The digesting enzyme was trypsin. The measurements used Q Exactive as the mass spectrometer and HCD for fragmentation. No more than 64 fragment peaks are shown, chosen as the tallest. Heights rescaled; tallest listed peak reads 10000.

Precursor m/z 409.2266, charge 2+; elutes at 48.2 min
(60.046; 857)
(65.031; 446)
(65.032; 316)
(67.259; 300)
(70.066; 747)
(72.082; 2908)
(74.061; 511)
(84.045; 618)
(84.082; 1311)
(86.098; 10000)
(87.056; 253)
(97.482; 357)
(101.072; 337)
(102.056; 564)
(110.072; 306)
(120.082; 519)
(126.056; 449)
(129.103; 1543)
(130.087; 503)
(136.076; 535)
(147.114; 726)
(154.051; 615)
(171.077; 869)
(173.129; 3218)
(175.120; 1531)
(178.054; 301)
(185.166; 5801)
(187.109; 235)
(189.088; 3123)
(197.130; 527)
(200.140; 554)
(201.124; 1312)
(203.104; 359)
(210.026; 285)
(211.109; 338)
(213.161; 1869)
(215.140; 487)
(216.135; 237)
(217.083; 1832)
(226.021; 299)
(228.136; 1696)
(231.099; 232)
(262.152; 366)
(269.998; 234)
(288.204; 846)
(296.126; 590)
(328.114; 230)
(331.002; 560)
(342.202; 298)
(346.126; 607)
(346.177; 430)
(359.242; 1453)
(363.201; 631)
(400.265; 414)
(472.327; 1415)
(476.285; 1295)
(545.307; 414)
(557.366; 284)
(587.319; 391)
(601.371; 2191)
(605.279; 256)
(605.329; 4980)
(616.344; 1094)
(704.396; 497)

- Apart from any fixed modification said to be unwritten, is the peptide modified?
  No, none to report.

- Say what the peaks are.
  y1 +R at 175.120, y2 +L at 288.204, y3 +A at 359.242, y4 +I at 472.327, y5 +E at 601.371, b2 +SE at 217.083, b3 +E at 346.126, b3-H2O at 328.114, a1 at 60.046, a2 at 189.088, Imm-E-H2O at 84.045, Imm-L/I at 86.098, Imm-E at 102.056

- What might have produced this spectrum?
  1) SEEIALR: 0.95